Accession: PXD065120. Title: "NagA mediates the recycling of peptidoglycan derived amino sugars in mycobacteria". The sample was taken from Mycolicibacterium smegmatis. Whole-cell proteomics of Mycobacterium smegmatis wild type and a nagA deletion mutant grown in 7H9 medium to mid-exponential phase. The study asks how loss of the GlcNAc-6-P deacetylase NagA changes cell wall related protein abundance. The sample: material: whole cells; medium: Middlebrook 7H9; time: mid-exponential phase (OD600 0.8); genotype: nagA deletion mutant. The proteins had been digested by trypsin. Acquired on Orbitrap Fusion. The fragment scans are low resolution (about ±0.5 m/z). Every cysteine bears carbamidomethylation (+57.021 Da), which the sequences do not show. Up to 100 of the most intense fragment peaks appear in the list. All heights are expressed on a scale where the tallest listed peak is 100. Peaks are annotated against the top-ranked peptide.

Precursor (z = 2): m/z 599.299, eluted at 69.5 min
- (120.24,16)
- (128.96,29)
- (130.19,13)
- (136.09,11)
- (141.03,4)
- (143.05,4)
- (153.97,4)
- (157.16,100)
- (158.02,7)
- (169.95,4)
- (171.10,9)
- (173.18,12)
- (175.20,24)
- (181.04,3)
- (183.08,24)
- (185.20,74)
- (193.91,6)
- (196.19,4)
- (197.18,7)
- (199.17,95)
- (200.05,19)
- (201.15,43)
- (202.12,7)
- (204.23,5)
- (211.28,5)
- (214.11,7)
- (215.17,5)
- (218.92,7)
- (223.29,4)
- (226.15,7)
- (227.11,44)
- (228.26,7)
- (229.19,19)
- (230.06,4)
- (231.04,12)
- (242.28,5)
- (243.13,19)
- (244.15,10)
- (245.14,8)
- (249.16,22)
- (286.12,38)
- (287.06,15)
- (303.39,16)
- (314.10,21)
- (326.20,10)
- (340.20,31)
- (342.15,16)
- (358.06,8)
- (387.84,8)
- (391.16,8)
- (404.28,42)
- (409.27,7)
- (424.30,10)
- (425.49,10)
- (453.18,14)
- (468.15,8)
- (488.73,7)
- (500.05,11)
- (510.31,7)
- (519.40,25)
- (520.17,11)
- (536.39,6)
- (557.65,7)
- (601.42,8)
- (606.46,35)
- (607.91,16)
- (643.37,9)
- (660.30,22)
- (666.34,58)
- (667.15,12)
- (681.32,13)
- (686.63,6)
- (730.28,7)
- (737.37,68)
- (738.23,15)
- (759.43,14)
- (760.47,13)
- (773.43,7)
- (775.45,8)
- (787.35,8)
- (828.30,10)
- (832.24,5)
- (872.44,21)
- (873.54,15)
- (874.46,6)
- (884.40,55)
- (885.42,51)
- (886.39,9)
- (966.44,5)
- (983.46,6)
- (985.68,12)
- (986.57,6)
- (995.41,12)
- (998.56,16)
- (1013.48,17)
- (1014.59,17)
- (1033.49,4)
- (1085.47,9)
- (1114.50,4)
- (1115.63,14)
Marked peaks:
  175.20 y1
  404.28 y4
  519.40 y5
  666.34 y6
  737.37 y7
  884.40 y8
  1013.48 y9
  185.20 b2
  314.10 b3
  157.16 a2
  286.12 a3
  995.41 y9-H2O or a10
  120.24 imm(F)
  667.15 y6 M+1
  738.23 y7 M+1
Peptide matches:
  ALEFAFDAASR - 0.99
PTMs: none; Cleavages seen: 7 of 10; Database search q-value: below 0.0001; Precursor neutral mass: 1196.583 Da; Residues the ladder does not order: A1-L2, A8-S10